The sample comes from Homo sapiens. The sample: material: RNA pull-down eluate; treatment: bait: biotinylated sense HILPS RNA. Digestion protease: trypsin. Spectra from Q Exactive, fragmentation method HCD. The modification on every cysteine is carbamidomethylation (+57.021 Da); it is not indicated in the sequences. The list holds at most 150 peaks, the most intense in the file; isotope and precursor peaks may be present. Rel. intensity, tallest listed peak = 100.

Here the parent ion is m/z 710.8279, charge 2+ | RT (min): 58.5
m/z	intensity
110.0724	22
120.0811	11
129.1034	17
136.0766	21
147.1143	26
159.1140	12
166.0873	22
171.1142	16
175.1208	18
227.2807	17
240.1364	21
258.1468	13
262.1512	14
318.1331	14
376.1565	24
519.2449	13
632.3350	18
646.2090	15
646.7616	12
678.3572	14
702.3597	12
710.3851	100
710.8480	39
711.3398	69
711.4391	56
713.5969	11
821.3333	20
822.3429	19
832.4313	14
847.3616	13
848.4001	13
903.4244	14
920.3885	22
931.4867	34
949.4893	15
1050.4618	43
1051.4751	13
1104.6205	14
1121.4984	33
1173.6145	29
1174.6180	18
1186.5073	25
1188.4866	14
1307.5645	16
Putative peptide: LGEASDSELADADK (99%)
PTMs: none
Calculated mass: 1419.6365 Da
Error: +3.3 ppm
Matched intensity: 20%
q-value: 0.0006
Protein: Centrosomal protein of 170 kDa (CEP170, Q5SW79)
Residues: 1108-1121
Taxon: Homo sapiens
Precursor neutral mass: 1419.641 Da
Fragment matches:
| m/z | ion |
|---|---|
| 129.1034 | y1-18 |
| 147.1143 | y1 |
| 171.1142 | b2 |
| 519.2449 | y5 |
| 632.3350 | y6 |
| 848.4001 | y8 |
| 1050.4618 | y10 |
| 1121.4984 | y11 |
| 1307.5645 | y13 |